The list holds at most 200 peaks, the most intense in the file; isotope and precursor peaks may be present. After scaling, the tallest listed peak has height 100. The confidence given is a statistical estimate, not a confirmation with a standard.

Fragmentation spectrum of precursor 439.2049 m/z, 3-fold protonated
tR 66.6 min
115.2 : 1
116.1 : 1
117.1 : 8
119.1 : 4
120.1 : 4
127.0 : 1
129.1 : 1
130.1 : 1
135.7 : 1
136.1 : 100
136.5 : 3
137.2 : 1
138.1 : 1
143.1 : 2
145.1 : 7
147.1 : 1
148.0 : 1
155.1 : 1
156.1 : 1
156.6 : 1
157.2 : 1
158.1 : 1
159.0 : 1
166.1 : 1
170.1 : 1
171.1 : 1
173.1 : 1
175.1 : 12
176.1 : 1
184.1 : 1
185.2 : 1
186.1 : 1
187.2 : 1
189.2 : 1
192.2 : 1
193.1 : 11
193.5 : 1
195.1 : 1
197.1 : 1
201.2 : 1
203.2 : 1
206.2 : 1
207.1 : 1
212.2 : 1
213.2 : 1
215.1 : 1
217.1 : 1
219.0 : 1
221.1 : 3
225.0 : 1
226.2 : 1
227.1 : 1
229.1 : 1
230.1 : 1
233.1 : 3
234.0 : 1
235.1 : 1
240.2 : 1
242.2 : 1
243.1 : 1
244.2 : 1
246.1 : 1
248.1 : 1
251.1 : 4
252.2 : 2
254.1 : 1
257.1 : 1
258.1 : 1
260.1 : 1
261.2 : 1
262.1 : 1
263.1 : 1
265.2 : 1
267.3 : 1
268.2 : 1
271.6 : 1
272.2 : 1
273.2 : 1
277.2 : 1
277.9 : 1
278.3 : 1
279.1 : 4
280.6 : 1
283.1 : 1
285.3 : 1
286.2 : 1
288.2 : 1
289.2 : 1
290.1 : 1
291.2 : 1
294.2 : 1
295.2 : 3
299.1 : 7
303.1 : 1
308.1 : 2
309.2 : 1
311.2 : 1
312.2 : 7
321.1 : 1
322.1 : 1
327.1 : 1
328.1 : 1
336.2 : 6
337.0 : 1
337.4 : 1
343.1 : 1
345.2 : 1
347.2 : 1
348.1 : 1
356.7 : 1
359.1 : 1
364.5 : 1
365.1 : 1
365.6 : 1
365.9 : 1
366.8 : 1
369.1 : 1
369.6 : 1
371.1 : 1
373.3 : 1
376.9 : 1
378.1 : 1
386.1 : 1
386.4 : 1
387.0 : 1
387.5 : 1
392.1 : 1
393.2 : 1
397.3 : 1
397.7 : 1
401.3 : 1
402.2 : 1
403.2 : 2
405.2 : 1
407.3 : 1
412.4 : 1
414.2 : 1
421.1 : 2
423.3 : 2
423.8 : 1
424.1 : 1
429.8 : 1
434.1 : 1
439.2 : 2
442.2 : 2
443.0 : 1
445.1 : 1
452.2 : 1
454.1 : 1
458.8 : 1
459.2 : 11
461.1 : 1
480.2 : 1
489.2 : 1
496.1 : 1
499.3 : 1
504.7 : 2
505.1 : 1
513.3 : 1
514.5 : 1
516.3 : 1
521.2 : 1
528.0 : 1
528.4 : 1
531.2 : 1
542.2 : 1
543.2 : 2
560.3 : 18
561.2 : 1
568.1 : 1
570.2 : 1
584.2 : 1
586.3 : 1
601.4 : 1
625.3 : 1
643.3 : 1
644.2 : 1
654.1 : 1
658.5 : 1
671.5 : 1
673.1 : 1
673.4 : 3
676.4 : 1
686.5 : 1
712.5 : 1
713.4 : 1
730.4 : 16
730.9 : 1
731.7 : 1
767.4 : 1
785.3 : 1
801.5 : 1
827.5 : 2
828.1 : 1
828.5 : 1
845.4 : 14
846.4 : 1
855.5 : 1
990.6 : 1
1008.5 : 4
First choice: SGYYDGLTFHR, 99%
Molecular formula: C60H82N16O18; Mass error: -4.9 ppm; Matched intensity: 57%; Bonds covered: 9 of 10; Protein: Peptidyl-prolyl cis-trans isomerase (AB1Y20_016250, A0AB34IET4); Position in protein: 73-83; Species: Prymnesium parvum; Order not shown by the fragments: S1-G2
What each peak is:
175.1,y(1)
312.2,y(2)
459.2,y(3)
560.3,y(4)
673.4,y(5)
730.4,y(6)
845.4,y(7)
1008.5,y(8)
504.7,y(8)++
145.1,b(2)
295.2,y(2)-NH3
442.2,y(3)-NH3
543.2,y(4)-NH3
827.5,y(7)-H2O
117.1,a(2)
136.1,imm Y
561.2,y(4) isotope
846.4,y(7) isotope

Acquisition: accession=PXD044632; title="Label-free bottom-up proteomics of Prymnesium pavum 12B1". Sample source (organism): Prymnesium parvum. Recorded for this sample: strain: 12B1; material: lyophilized cell pellet; extract: tryptic peptides (urea/SDS lysate). Enzyme: trypsin. Instrument: Orbitrap Fusion, HCD. Fragments were measured at unit resolution, so match them within 0.5 m/z.